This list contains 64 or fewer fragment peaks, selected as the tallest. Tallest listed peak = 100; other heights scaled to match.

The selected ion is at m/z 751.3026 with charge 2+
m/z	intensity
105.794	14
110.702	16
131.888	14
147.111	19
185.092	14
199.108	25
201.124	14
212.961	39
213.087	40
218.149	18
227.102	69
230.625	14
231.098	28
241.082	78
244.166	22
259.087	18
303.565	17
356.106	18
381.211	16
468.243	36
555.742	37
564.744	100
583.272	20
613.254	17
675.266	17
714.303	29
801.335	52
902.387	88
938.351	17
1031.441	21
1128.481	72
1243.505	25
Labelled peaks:
* 147.11 = y1
* 185.09 = int. DP-CO
* 199.11 = int. PE-CO
* 201.12 = y2-NH3
* 213.09 = int. DP
* 218.15 = y2
* 227.10 = int. PE
* 231.10 = a2
* 241.08 = b2-H2O
* 259.09 = b2
* 356.11 = b3-H2O
* 381.21 = y3
* 468.24 = y4
* 555.74 = y10-H2O++
* 564.74 = y10++
* 583.27 = y5
* 613.25 = y11-H2O++
* 714.30 = y6
* 801.34 = y7
* 902.39 = y8
* 1031.44 = y9
* 1128.48 = y10
* 1243.51 = y11
Call: EEDPETSMDSYAK
Probability: 99%
Elemental formula: C61H92N14O28S; Theoretical neutral mass: 1500.5926 Da; Mass error: -1.3 ppm; Bond coverage: 11 of 12; Measured neutral mass: 1500.591 Da; Residues the ladder does not order: none

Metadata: This one is from Bos taurus. The sample: strain: German Holstein; material: kidney cortex and medulla; medium: total mixed ration, 15% crude protein. Peptides were generated by digestion with trypsin. Analysis was carried out on Q Exactive HF.